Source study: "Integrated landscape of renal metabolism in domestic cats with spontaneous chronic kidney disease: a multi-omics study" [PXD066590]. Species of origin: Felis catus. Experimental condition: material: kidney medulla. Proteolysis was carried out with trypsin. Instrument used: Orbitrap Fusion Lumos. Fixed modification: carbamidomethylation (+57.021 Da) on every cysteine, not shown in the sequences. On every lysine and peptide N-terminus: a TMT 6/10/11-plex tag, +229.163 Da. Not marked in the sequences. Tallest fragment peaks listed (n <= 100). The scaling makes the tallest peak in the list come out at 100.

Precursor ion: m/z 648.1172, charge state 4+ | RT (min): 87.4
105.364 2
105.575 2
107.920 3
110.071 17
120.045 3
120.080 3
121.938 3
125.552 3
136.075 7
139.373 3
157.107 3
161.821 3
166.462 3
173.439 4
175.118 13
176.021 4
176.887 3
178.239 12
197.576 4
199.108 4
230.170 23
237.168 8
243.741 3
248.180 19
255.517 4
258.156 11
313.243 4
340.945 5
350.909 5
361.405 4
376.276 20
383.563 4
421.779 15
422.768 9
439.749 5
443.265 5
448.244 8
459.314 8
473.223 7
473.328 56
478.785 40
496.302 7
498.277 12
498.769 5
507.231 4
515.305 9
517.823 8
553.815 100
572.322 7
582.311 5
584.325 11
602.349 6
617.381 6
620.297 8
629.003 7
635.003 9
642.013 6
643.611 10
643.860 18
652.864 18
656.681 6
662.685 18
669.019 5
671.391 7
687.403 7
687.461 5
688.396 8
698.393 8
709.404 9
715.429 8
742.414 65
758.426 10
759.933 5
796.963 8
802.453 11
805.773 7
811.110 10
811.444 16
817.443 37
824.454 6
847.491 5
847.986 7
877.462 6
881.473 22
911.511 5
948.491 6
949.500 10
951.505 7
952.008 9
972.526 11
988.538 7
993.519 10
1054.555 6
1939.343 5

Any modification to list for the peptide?
No modifications to list.

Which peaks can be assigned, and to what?
175.12 is y1 +R, 515.31 is y4 +PSR, 258.16 is y4++, 715.43 is y6 +SL, 443.27 is y8++ +GL, 478.79 is y9++ +A, 742.41 is y14++, 422.77 is b3++ +QKE, 496.30 is b4++ +F, 553.82 is b5++ +D, 602.35 is b6++ +P, 652.86 is b7++ +T, 709.40 is b8++ +I, 759.93 is b9++ +T, 817.44 is b10++ +D, 881.47 is b12++ +AG, 805.77 is b18+++, 157.11 is y1-H2O, 498.28 is y4-NH3, 698.39 is y6-NH3, 1054.56 is y10-NH3, 972.53 is b14-H2O++, 643.61 is precursor-H2O++++, 643.86 is precursor-NH3++++, 199.11 is internal-PT, 120.08 is F immonium, 230.17 is tag ion

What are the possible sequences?
QKEFDPTITDAGLSLPSRR, 99%

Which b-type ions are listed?
b3, b4, b5, b6, b7, b8, b9, b10, b12 and b18.

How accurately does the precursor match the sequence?
We calculate m/z 648.1155, so the error is +2.7 ppm.

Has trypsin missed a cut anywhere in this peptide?
2 altogether: after K2 and R18.